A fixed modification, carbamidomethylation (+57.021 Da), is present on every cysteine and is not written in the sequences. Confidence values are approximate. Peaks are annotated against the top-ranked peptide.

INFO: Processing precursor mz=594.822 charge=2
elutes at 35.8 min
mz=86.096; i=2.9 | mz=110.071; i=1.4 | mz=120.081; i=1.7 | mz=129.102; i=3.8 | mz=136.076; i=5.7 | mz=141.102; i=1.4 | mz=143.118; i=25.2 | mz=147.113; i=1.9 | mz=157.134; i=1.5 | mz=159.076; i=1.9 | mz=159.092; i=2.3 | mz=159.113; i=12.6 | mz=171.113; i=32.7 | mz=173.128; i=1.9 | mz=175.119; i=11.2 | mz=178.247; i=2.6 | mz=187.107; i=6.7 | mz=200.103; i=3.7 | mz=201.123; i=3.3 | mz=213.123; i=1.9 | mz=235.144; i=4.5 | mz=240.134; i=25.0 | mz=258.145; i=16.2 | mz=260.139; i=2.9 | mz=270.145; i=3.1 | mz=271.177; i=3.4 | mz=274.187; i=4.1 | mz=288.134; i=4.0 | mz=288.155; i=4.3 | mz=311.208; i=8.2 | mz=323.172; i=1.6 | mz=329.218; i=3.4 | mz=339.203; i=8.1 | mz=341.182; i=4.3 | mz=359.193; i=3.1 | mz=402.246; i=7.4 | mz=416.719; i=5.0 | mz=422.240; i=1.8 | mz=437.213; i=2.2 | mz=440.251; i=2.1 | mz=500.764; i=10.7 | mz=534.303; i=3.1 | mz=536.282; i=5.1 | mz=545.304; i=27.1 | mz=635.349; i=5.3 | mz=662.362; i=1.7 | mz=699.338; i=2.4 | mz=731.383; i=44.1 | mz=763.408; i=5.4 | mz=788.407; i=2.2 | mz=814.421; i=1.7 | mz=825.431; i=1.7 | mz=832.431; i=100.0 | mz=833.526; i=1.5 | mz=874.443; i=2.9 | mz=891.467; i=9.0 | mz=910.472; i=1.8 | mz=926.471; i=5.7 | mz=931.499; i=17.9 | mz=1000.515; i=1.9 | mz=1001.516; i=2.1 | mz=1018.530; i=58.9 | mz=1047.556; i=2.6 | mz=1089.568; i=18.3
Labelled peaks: [(175.119, "y1+"), (274.187, "y2+"), (402.246, "y3+"), (545.304, "y4+"), (731.383, "y5+"), (832.431, "y6+"), (416.719, "y6++"), (931.499, "y7+"), (1018.530, "y8+"), (1089.568, "y9+"), (171.113, "b2+"), (258.145, "b3+"), (814.421, "y6-H2O+"), (1000.515, "y8-H2O+"), (500.764, "y8-H2O++"), (536.282, "y9-H2O++"), (240.134, "b3-H2O+"), (339.203, "b4-H2O+"), (440.251, "b5-H2O+"), (143.118, "a2+"), (159.076, "int. AS"), (159.113, "int. SV-CO"), (173.128, "int. VT-CO"), (187.107, "int. SV"), (201.123, "int. VT"), (260.139, "int. TW-CO"), (270.145, "int. SVT-H2O"), (288.134, "int. TW"), (288.155, "int. SVT"), (359.193, "int. ASVT"), (159.092, "immonium W"), (1001.516, "y8-H2O+ isotope")]
Leading candidate: VASVTWE(me)QVR
Match confidence: very likely
Modifications: methylation on E7; Intensity explained: 82%; Backbone bonds with an ion: 9 of 9; Protein: Large ribosomal subunit protein uL11 (rplK, A0A0H5B2V0); Location: 97-106; Observed mass: 1187.629 Da

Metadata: The analysed material came from Prevotella intermedia ATCC 25611 = DSM 20706. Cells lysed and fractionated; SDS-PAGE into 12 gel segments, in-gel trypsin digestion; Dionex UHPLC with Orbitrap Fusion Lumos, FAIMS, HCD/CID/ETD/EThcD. Conditions of this sample: strain: ATCC 25611. Protease used: trypsin. MS used: Orbitrap Fusion Lumos.